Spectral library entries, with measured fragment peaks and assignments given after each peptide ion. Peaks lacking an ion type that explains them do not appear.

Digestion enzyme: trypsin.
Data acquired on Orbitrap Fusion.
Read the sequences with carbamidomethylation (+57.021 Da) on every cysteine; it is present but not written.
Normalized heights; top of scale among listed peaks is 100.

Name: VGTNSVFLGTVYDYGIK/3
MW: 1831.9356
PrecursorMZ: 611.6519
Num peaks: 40
120.081 40 immonium F
129.102 9 a2
130.086 7 y1-NH3
136.076 26 immonium Y
147.113 14 y1
157.097 10 b2
159.076 6 internal GT
202.082 6 internal NS
216.098 5 internal TN
233.164 9 internal FL-CO
240.133 8 b3-H2O
258.145 5 b3
260.196 9 y2
261.159 7 internal FL
283.140 6 internal NSV-H2O
301.150 9 internal NSV
317.218 23 y3
334.175 6 internal SVF
336.119 12 internal DYG
360.151 6 internal GTNS
441.209 13 b5-H2O
459.219 7 b5
480.282 58 y4
499.184 11 internal YDYG
499.251 7 y9-H2O^2+
540.277 18 b6-H2O
558.288 6 b6
595.309 30 y5
677.360 4 a7
687.347 16 b7-H2O
705.355 9 b7
758.371 100 y6
857.441 23 y7
875.461 5 b9
940.480 4 y8-H2O
958.489 17 y8
997.501 27 y9-H2O
1015.509 36 y9
1110.584 14 y10-H2O
1257.653 19 y11-H2O
Assignment confidence: confident, 99%

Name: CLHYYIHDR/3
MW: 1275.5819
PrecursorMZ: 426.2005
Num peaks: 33
133.043 26 a1
136.076 91 immonium Y
158.092 6 y1-NH3
175.119 100 y1
214.106 37 y3^2+
223.155 6 internal LH-CO
246.127 90 a2
251.150 24 internal LH
253.093 16 internal HD
270.647 6 y4^2+
273.119 8 y2-NH3
273.134 35 internal HY-CO
290.145 52 y2
299.139 18 internal YY-CO
301.129 37 internal HY
327.134 8 internal YY
335.163 20 y7^3+
393.170 10 b3-H2O
410.177 19 y3-NH3
411.180 67 b3
414.214 6 internal LHY
433.710 6 y6^2+
464.194 12 internal HYY
502.240 20 y7^2+
540.288 45 y4
546.250 10 a4
574.243 23 b4
577.276 8 internal LHYY
686.327 7 y5-NH3
703.351 61 y5
709.310 8 a5
737.306 9 b5
866.415 58 y6
Assignment confidence: confident, 99%

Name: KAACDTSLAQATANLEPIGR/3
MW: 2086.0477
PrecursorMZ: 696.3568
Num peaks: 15
175.119 19 y1
200.103 16 internal AQ
442.277 100 y4
459.719 17 b9^2+
559.266 16 b11^2+
571.319 63 y5
645.310 14 b13^2+
684.402 34 y6
734.312 34 b7
798.448 60 y7
847.397 52 b8
869.482 36 y8
918.432 46 b9
970.526 31 y9
1041.564 18 y10
Assignment confidence: confident, 99%

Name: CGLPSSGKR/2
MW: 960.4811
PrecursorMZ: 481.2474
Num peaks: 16
175.119 9 y1
185.091 2 internal PS
190.064 5 a2
218.059 46 b2
303.148 7 a3
316.179 13 y6^2+
331.143 28 b3
360.236 2 y3
447.267 3 y4
457.240 2 internal PSSGK
534.300 8 y5
613.342 4 y6-H2O
614.328 5 y6-NH3
631.352 100 y6
744.437 4 y7
801.456 5 y8
Assignment confidence: confident, 99%

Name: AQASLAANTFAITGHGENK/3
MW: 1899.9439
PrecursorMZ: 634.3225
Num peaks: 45
120.081 25 immonium F
129.102 9 y1-H2O
143.081 7 internal AA
157.134 5 internal LA-CO
159.076 7 internal AS
172.108 8 a2
173.128 15 internal SL-CO
183.076 67 b2-NH3
185.128 10 internal LA
186.087 8 internal AN
195.087 7 internal GH
200.103 100 b2
201.123 16 internal SL
216.098 11 internal NT
254.149 34 internal ASL-H2O
257.124 5 internal AAN
261.155 12 y2
269.125 9 internal QAS-H2O
271.140 21 b3
272.160 26 internal ASL
287.135 9 internal QAS
340.162 8 b4-H2O
343.198 18 internal ASLA
358.172 9 b4
438.174 5 internal HGEN
447.219 35 y4
566.271 5 y5-H2O
567.250 5 y5-NH3
584.278 25 y5
641.299 41 y6
724.334 10 y7-H2O
742.348 64 y7
837.423 6 y8-H2O
855.432 37 y8
908.456 8 y9-H2O
926.468 62 y9
1055.530 6 y10-H2O
1073.536 36 y10
1174.582 22 y11
1270.622 6 y12-H2O
1271.609 6 y12-NH3
1288.631 17 y12
1342.646 6 y13-NH3
1359.662 11 y13
1430.700 6 y14
Assignment confidence: confident, 99%